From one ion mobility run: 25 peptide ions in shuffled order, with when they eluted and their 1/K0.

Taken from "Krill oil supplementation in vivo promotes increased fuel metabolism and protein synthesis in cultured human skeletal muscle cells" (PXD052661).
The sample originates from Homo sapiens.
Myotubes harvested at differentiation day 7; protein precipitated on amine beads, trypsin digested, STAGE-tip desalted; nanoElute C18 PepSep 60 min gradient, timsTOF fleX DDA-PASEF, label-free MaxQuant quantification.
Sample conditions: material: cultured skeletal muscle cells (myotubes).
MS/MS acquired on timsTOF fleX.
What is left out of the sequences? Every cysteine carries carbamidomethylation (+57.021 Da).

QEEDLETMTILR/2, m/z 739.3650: 32.5 min, 1/K0 0.916
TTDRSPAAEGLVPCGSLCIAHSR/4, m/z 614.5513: 24.6 min, 1/K0 0.863
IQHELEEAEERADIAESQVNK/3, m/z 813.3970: 24.6 min, 1/K0 0.885
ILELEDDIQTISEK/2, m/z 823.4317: 36.7 min, 1/K0 0.977
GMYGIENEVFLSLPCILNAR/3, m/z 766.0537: 59.0 min, 1/K0 0.943
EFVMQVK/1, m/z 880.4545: 19.9 min, 1/K0 1.249
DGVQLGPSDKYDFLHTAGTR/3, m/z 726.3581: 28.9 min, 1/K0 0.886
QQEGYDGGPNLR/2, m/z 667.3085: 12.8 min, 1/K0 0.868
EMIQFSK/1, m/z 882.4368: 18.4 min, 1/K0 1.236
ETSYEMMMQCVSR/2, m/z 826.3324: 29.0 min, 1/K0 0.950
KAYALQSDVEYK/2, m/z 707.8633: 14.7 min, 1/K0 0.931
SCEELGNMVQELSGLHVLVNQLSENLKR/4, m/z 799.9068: 57.8 min, 1/K0 0.917
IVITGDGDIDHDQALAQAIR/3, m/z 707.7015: 30.6 min, 1/K0 0.899
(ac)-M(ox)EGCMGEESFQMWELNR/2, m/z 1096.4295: 46.0 min, 1/K0 1.091
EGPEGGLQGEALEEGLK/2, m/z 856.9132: 48.9 min, 1/K0 1.001
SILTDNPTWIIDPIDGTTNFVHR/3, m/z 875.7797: 52.7 min, 1/K0 0.974
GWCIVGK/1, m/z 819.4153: 20.4 min, 1/K0 1.204
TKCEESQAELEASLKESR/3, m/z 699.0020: 14.5 min, 1/K0 0.868
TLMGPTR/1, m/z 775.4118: 11.3 min, 1/K0 1.165
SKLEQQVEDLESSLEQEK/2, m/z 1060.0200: 35.0 min, 1/K0 1.095
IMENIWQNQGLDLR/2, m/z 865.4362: 38.6 min, 1/K0 0.982
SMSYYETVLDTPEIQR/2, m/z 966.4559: 35.3 min, 1/K0 1.040
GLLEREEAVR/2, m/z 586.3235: 13.6 min, 1/K0 0.867
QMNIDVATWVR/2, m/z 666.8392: 36.5 min, 1/K0 0.890
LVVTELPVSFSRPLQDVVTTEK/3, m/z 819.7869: 45.9 min, 1/K0 0.881